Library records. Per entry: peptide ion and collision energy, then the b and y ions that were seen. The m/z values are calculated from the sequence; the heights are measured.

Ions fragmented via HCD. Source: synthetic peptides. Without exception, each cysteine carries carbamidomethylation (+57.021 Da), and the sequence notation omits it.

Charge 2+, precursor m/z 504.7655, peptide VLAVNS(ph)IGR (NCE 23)
175.12 -- 200 <y1>
213.16 -- 5098 <b2>
232.14 -- 600 <y2>
284.20 -- 2000 <b3>
345.22 -- 300 <y3>
363.17 -- 200 <y6++>
383.27 -- 600 <b4>
398.69 -- 1899 <y7++>
455.23 -- 2100 <y8++>
512.22 -- 400 <y4>
626.27 -- 2300 <y5>
725.33 -- 2300 <y6>
796.37 -- 10000 <y7>
909.46 -- 600 <y8>

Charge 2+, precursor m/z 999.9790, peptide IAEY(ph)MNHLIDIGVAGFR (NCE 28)
175.12 -- 1600 <y1>
185.13 -- 1000 <b2>
379.21 -- 1400 <y3>
450.25 -- 3799 <y4>
557.20 -- 1801 <b4>
606.34 -- 7798 <y6>
719.42 -- 10000 <y7>
834.45 -- 9902 <y8>
843.40 -- 4600 <y14++>
907.92 -- 4399 <y15++>
939.34 -- 6899 <b7>
943.44 -- 4700 <y16++>
947.53 -- 8301 <y9>
1052.43 -- 6802 <b8>
1060.61 -- 8701 <y10>
1165.51 -- 5200 <b9>
1197.67 -- 6699 <y11>
1280.54 -- 7100 <b10>
1311.72 -- 1700 <y12>
1393.62 -- 3799 <b11>
1442.76 -- 2000 <y13>

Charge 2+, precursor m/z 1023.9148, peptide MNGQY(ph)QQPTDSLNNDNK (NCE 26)
261.16 -- 400 <y2>
376.18 -- 500 <y3>
490.23 -- 500 <y4>
604.27 -- 1700 <y5>
674.20 -- 1400 <b5>
802.26 -- 1300 <b6>
804.38 -- 1600 <y7>
901.37 -- 1600 <y15++>
930.32 -- 3201 <b7>
1117.51 -- 10000 <y10>
1245.57 -- 800 <y11>
1616.66 -- 600 <y13>

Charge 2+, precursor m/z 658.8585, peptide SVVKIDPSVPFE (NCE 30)
148.06 -- 200 <y1>
187.11 -- 300 <b2>
286.18 -- 200 <b3>
295.13 -- 2000 <y2>
392.18 -- 10000 <y3>
414.27 -- 200 <b4>
491.25 -- 200 <y4>
527.36 -- 500 <b5>
642.38 -- 1000 <b6>
675.33 -- 100 <y6>
739.43 -- 500 <b7>
826.47 -- 300 <b8>
925.54 -- 3000 <b9>

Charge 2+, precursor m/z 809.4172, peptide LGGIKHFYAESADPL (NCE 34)
171.11 -- 200 <b2>
228.13 -- 400 <b3>
229.15 -- 10000 <y2>
341.22 -- 200 <b4>
344.18 -- 700 <y3>
458.76 -- 200 <b8++>
469.31 -- 100 <b5>
494.27 -- 300 <b9++>
558.80 -- 400 <b10++>
602.31 -- 300 <b11++>
606.37 -- 300 <b6>
637.83 -- 100 <b12++>
695.34 -- 300 <b13++>
695.85 -- 100 <y12++>
753.44 -- 1000 <b7>
916.50 -- 700 <b8>
987.54 -- 500 <b9>
1116.58 -- 400 <b10>
1203.62 -- 200 <b11>
1274.65 -- 300 <b12>
1389.68 -- 1300 <b13>
1390.70 -- 600 <y12>

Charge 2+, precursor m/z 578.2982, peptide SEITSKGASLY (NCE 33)
182.08 -- 7998 <y1>
217.08 -- 10000 <b2>
295.17 -- 900 <y2>
330.17 -- 1000 <b3>
431.21 -- 1000 <b4>
518.25 -- 300 <b5>
638.35 -- 1200 <y6>
703.36 -- 200 <b7>
725.38 -- 2400 <y7>
774.40 -- 700 <b8>
826.43 -- 5698 <y8>
861.43 -- 1600 <b9>
939.51 -- 3501 <y9>
974.52 -- 600 <b10>

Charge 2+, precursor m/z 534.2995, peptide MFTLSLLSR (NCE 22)
175.12 -- 300 <y1>
262.15 -- 1100 <y2>
279.12 -- 3701 <b2>
375.24 -- 1200 <y3>
380.16 -- 2400 <b3>
395.25 -- 300 <y7++>
468.78 -- 400 <y8++>
488.32 -- 1500 <y4>
575.35 -- 6499 <y5>
580.28 -- 300 <b5>
688.44 -- 3201 <y6>
789.48 -- 10000 <y7>
806.45 -- 300 <b7>
936.55 -- 2500 <y8>

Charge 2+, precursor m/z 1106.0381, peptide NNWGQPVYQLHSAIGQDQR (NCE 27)
229.09 -- 2222 <b2>
303.18 -- 10000 <y2>
415.17 -- 3333 <b3>
472.19 -- 2222 <b4>
600.25 -- 2222 <b5>
603.28 -- 5557 <y5>
716.37 -- 2222 <y6>
787.41 -- 2222 <y7>
806.42 -- 6665 <y14++>
874.44 -- 5557 <y8>
898.96 -- 2222 <y16++>
992.00 -- 4443 <y17++>
1011.50 -- 5557 <y9>
1124.58 -- 3333 <y10>
1252.64 -- 2222 <y11>
1337.64 -- 1111 <b11>
1415.70 -- 3333 <y12>
1608.79 -- 2222 <b14>
1611.82 -- 8887 <y14>
1908.90 -- 2222 <b17>

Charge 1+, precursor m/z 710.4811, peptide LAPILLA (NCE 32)
185.13 -- 900 <b2>
203.14 -- 900 <y2>
282.18 -- 8901 <b3>
316.22 -- 2300 <y3>
395.27 -- 9702 <b4>
508.35 -- 10000 <b5>
526.36 -- 7598 <y5>
597.40 -- 400 <y6>
621.43 -- 2000 <b6>

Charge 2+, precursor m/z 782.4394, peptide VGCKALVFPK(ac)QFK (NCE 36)
147.11 -- 1600 <y1>
294.18 -- 800 <y2>
317.13 -- 2900 <b3>
422.24 -- 1899 <y3>
516.26 -- 1600 <b5>
629.34 -- 800 <b6>
689.40 -- 10000 <y5>
728.41 -- 500 <b7>
836.47 -- 5098 <y6>
875.48 -- 700 <b8>
935.53 -- 2700 <y7>
1048.62 -- 1600 <y8>
1119.66 -- 1899 <y9>
1247.75 -- 500 <y10>

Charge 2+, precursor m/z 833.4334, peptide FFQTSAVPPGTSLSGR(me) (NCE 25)
295.14 -- 200 <b2>
423.20 -- 500 <b3>
443.24 -- 400 <y9++>
524.25 -- 300 <b4>
682.32 -- 700 <b6>
686.36 -- 100 <y14++>
781.39 -- 900 <b7>
788.43 -- 400 <y8>
885.48 -- 10000 <y9>
984.55 -- 1100 <y10>
1055.58 -- 800 <y11>
1142.62 -- 500 <y12>
1243.66 -- 300 <y13>

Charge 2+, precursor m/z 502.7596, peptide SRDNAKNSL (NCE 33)
132.10 -- 800 <y1>
219.13 -- 2800 <y2>
244.14 -- 400 <b2>
333.18 -- 600 <y3>
336.67 -- 800 <b6++>
359.17 -- 1000 <b3>
393.70 -- 5098 <b7++>
437.21 -- 4399 <b8++>
461.27 -- 400 <y4>
473.21 -- 1200 <b4>
544.25 -- 5298 <b5>
672.34 -- 10000 <b6>
761.38 -- 300 <y7>
786.39 -- 2100 <b7>
873.42 -- 200 <b8>

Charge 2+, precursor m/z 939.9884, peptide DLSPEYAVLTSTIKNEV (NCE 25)
229.12 -- 2000 <b2>
247.13 -- 200 <y2>
316.15 -- 1600 <b3>
361.17 -- 800 <y3>
489.27 -- 2200 <y4>
542.25 -- 500 <b5>
602.35 -- 600 <y5>
703.40 -- 800 <y6>
705.31 -- 900 <b6>
776.35 -- 1300 <b7>
782.42 -- 10000 <y14++>
790.43 -- 1899 <y7>
816.93 -- 700 <b15++>
825.93 -- 2600 <y15++>
875.41 -- 1899 <b8>
881.45 -- 1700 <b16++>
882.47 -- 100 <y16++>
891.48 -- 2600 <y8>
988.50 -- 1100 <b9>
1004.56 -- 2900 <y9>
1089.55 -- 700 <b10>
1103.63 -- 1500 <y10>
1174.67 -- 1200 <y11>
1337.73 -- 500 <y12>
1466.77 -- 100 <y13>
1563.83 -- 400 <y14>